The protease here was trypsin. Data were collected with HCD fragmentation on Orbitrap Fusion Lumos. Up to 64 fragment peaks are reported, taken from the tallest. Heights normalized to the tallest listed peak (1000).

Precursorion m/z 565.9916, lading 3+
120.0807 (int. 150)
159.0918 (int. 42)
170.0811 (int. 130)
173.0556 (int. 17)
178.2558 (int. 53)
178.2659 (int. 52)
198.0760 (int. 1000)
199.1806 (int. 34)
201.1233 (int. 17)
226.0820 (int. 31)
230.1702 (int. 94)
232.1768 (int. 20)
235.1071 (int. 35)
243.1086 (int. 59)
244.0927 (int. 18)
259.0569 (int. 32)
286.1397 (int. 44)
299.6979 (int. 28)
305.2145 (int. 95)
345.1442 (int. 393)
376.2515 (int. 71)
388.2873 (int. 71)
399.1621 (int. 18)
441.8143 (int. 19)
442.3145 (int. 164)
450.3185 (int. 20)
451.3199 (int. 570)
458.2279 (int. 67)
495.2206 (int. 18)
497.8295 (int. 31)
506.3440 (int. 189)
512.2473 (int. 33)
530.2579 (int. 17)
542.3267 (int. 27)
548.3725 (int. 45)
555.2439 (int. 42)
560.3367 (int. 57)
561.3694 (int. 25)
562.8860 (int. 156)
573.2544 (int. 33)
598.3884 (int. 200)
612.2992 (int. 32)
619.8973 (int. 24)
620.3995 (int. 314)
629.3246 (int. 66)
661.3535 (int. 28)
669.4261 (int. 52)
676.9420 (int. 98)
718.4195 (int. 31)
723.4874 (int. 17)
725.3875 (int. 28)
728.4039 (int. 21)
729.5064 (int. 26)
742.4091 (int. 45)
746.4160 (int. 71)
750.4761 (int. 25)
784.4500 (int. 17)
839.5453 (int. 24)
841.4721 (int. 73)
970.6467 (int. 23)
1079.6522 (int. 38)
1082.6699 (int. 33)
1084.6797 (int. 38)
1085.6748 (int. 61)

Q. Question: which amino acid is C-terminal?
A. Residue: lysine (K).

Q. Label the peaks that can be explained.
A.
| m/z | ion |
|---|---|
| 451.3199 | y1 +K[TMTpro] |
| 598.3884 | y2 +F |
| 299.6979 | y2^2+ |
| 669.4261 | y3 +A |
| 784.4500 | y4 +D |
| 841.4721 | y5 +G |
| 243.1086 | b2 +NQ |
| 530.2579 | b5 +SSL |
| 629.3246 | b6 +V |
| 742.4091 | b7 +L |
| 226.0820 | b2-17 |
| 399.1621 | b4-18 |
| 512.2473 | b5-18 |
| 612.2992 | b6-17 |
| 725.3875 | b7-17 |
| 244.0927 | internal GDA |
| 286.1397 | internal IGD |
| 120.0807 | imm F |
| 305.2145 | cleaved tag |

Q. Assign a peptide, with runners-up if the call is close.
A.
* NQSSLVLIGDAFK[TMTpro] | very high